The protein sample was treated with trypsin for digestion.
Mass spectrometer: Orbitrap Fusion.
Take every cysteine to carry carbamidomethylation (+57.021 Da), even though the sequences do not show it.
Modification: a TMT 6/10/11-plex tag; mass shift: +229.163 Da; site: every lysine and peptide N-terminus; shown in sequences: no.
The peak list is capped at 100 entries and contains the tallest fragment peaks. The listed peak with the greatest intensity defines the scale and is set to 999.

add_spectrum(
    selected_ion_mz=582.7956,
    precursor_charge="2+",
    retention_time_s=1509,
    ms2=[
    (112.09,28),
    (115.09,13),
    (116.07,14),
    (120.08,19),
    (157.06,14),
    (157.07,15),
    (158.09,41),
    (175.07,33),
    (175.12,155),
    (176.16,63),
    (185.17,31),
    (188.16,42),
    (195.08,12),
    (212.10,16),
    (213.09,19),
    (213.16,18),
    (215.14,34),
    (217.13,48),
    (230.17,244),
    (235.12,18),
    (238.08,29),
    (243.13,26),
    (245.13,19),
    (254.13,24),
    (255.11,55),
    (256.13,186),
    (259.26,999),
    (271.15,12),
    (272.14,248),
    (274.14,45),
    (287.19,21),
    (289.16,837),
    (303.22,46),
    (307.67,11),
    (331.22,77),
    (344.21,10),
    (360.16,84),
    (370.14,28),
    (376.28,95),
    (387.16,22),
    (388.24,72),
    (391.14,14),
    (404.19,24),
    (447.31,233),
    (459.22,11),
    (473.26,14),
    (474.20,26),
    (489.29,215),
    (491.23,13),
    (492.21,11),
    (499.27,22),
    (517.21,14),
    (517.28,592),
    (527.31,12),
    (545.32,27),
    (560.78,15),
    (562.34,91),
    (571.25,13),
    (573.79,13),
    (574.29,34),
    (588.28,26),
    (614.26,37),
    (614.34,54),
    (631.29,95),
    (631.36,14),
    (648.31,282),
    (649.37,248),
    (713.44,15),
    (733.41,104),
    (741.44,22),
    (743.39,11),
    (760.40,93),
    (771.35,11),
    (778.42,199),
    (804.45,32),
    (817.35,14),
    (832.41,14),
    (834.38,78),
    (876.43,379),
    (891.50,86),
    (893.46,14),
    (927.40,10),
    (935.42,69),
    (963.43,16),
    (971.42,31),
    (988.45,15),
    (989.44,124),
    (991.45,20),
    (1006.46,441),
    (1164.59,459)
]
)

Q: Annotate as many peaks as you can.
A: 175.12: y1 +R | 289.16: y2 +N | 404.19: y3 +D | 648.31: y5 +PF | 834.38: y7 +GE | 331.22: b1 +T | 388.24: b2 +G | 517.28: b3 +E | 614.34: b4 +P | 876.43: b6 +FD | 158.09: y1-NH3 | 271.15: y2-H2O | 272.14: y2-NH3 | 387.16: y3-NH3 | 631.29: y5-NH3 | 817.35: y7-NH3 | 499.27: b3-H2O | 743.39: b5-H2O | 303.22: a1 | 489.29: a3 | 573.79: parent-H2O++ | 574.29: parent-NH3++ | 1164.59: parent | 217.13: internal PF-CO | 245.13: internal PF | 360.16: internal PFD | 474.20: internal PFDN | 112.09: Imm-R-NH3 | 120.08: Imm-F | 230.17: cleaved tag

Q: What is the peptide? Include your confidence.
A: TGEPFDNR, 99%

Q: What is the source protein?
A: DNA-directed RNA polymerase subunit beta (rpoB, P37870), residues 1022 to 1029.